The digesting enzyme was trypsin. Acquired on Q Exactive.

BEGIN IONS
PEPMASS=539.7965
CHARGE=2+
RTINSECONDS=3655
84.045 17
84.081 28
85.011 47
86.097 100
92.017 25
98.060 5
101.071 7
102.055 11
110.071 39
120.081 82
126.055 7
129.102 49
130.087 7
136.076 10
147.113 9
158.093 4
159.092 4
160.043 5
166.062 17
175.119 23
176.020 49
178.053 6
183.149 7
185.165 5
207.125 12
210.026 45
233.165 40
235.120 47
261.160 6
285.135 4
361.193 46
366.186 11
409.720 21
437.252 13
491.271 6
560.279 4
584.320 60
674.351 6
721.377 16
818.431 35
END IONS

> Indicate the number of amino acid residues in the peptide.
Number of residues: 8.

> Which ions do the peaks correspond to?
* 86.097 = immonium L/I
* 110.071 = immonium H
* 120.081 = immonium F
* 136.076 = immonium Y
* 158.093 = y1-NH3
* 175.119 = y1
* 207.125 = int PH-CO
* 233.165 = a2
* 235.120 = int PH
* 261.160 = b2
* 285.135 = int HF
* 361.193 = y5^2+
* 409.720 = y6^2+
* 437.252 = y3
* 584.320 = y4
* 721.377 = y5
* 818.431 = y6

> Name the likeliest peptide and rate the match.
FLPHFYVR, 99%

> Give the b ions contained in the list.
b2.

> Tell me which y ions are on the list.
y1, y3, y4, y5 and y6.

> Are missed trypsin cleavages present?
None.

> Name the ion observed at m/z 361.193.
m/z 361.193: y5^2+, the last 5 residues (HFYVR), charge 2+.